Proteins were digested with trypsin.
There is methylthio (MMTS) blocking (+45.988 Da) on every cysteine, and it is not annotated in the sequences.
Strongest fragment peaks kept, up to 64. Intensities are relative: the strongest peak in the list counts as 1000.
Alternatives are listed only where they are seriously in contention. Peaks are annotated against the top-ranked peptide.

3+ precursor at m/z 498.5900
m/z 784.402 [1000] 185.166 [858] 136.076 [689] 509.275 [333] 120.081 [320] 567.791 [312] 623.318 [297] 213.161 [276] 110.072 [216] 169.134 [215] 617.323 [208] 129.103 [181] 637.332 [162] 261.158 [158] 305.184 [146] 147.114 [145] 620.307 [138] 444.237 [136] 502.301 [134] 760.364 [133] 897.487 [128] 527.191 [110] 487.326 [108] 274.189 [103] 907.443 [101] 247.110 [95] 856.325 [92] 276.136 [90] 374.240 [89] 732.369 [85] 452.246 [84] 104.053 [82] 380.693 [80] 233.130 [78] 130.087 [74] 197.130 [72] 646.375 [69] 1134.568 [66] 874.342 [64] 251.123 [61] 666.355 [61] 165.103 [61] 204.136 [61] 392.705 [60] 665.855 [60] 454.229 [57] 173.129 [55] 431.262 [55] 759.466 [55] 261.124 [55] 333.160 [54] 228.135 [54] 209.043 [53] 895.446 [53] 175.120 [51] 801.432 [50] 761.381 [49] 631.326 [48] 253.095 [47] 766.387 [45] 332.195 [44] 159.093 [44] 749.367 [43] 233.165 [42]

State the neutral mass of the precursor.
Take the m/z, subtract 1.00728, multiply what remains by 3, and you get 1492.748 Da.

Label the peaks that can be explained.
110.07 H immonium, 120.08 F immonium, 136.08 Y immonium, 175.12 y1, 228.14 int(GGI), 233.13 a2, 261.12 b2, 274.19 y2, 332.20 a3, 380.69 y6^2, 444.24 y12^3, 454.23 y7^2, 567.79 y10^2, 617.32 y11^2, 623.32 y5, 665.86 y12^2, 666.36 y12^2 iso1, 907.44 y7, 1134.57 y10

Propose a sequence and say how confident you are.
YPVGGIFHGYEVR [99%]